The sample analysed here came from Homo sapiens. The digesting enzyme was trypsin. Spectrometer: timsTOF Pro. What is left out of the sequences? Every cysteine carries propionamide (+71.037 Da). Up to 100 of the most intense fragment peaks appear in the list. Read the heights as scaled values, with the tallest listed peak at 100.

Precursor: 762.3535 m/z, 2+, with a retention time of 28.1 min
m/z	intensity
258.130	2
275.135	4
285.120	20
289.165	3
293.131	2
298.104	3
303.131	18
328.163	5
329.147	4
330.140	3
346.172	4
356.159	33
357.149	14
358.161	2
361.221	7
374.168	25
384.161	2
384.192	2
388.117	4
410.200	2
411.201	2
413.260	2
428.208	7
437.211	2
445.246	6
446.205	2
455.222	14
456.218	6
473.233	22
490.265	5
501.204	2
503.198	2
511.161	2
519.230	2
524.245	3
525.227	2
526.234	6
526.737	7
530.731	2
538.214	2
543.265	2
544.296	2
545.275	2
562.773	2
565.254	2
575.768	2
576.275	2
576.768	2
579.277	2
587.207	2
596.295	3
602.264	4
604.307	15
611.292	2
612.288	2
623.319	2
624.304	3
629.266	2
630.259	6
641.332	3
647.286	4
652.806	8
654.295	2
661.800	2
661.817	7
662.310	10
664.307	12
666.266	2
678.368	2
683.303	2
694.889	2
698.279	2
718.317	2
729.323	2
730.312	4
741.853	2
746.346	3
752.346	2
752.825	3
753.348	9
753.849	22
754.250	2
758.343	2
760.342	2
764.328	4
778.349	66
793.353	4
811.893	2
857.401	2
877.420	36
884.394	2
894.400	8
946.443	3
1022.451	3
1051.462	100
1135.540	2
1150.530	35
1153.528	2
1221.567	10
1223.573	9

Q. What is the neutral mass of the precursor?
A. 1522.692 Da. Working: subtract the proton mass 1.00728 from the m/z, then multiply by 2.

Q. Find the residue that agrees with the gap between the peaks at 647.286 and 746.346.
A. The gap equals 99.060 and corresponds to valine (V), which has a residue mass of 99.068.

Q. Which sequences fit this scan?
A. SNTAVCVCNESVR - 0.99

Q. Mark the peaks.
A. 1051.462 = y8, 778.349 = y6, 877.420 = y7, 1150.530 = y9, 356.159 = b4-H2O, 374.168 = b4, 473.233 = b5, 753.849 = parent-NH3^2+, 285.120 = b3-H2O, 303.131 = b3, 604.307 = y5, 455.222 = b5-H2O, 1221.567 = y10, 753.348 = parent-H2O^2+, 652.806 = y11-H2O^2+, 361.221 = y3, 661.817 = y11^2+, 526.737 = y8^2+ 13C, 630.259 = b6-NH3, 526.234 = y8^2+, 490.265 = y4, 647.286 = b6, 346.172 = a4, 275.135 = a3, 746.346 = b7, 446.205 = int. TAVC, 611.292 = y10^2+, 729.323 = b7-NH3, 760.342 = y6-H2O, 576.275 = y9^2+ 13C, 575.768 = y9^2+, 629.266 = b6-H2O

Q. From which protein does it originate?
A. Rho GTPase-activating protein 21 (ARHGAP21, Q5T5U3), residues 260 to 272.

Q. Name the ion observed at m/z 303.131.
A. The ion b3 gives the peak at m/z 303.131; it corresponds to the first 3 residues (SNT), charge 1+.

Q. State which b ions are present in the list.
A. b3, b4, b5, b6 and b7.

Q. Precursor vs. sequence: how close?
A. The calculated m/z comes out at 762.3507, for an error of +3.7 ppm.